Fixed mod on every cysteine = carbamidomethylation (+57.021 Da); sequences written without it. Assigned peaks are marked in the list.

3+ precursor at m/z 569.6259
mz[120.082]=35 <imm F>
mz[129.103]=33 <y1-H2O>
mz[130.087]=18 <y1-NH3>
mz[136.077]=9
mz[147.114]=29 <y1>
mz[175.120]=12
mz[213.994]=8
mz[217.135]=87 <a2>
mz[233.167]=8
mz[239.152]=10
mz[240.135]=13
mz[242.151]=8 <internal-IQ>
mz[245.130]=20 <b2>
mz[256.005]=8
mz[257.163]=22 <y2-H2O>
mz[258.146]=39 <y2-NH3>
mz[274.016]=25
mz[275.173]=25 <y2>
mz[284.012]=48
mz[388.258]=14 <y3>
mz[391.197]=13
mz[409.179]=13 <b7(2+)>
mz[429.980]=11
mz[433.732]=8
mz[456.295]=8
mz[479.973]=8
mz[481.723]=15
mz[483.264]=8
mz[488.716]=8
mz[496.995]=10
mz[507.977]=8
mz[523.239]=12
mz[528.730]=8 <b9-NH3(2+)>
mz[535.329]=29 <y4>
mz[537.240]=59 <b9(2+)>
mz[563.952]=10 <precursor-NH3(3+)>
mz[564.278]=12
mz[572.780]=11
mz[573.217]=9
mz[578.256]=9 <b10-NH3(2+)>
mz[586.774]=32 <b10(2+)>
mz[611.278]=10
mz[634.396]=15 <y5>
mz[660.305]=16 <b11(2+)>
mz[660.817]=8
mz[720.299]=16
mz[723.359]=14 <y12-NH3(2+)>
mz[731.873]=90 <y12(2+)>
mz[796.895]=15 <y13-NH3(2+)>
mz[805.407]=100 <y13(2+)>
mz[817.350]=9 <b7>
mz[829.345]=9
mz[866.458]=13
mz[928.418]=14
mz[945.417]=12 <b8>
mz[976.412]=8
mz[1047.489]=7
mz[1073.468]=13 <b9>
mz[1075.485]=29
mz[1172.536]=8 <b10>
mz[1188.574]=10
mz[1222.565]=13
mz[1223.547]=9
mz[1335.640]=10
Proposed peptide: PFGERDDQQVFIQK
Match probability: 0.99
Elemental formula: C76H115N21O24; Calculated monoisotopic mass: 1705.8424 Da; Mass error: +7.9 ppm; Bonds covered: 9 of 13

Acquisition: Organism of origin: Homo sapiens. The fragments were produced by HCD.